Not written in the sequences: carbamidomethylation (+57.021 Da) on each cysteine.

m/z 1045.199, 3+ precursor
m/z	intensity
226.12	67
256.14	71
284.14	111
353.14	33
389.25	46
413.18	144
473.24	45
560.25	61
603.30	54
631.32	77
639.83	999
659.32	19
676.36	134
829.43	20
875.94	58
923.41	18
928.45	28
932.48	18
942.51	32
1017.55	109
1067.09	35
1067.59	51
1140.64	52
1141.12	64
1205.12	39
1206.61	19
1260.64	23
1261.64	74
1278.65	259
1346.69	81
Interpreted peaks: y3+ +TIR at 389.25, y6+ +SAE at 676.36, y8+ +HD at 928.45, y11+ +PPR at 1278.65, y11++ at 639.83, y15++ at 875.94, y16++ +L at 932.48, y18++ +GL at 1017.55, y19++ +V at 1067.09, y21++ +EF at 1205.12, y23++ +PW at 1346.69, y11-H2O+ at 1260.64, y11-NH3+ at 1261.64, y11-NH3++ at 631.32, b4-H2O+ at 353.14, int. PGA at 226.12, int. PW-CO at 256.14, int. PW at 284.14, int. PWE at 413.18, int. PWEF at 560.25, int. PWEFV at 659.32, y19++ 13C at 1067.59
Peptide matches:
  ESPGAPWEFVGLLPLFDPPRHDSAETIR (high, 90%)
PTMs: none
Chemical formula: C144H213N37O42
Share of listed intensity explained: 89%
Neutral mass: 3132.575 Da
Stretches of unproven order: E1-A5, P6-W7, E8-F9, G11-L12, P14-D17, P18-R20, H21-D22, S23-E25, T26-R28

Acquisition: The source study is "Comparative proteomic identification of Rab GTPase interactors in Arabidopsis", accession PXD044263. The sample material stems from Arabidopsis thaliana. Sample conditions: strain: Col-0; material: roots; treatment: naphthyl acetic acid; dose: 5 µM; time: 3 days after treatment (17 days growth); medium: 0.3x Murashige and Skoog, 1% sucrose, liquid; extract: anti-GFP co-immunoprecipitation of crosslinked microsomes. Digestion was done with trypsin. Instrument = Q Exactive.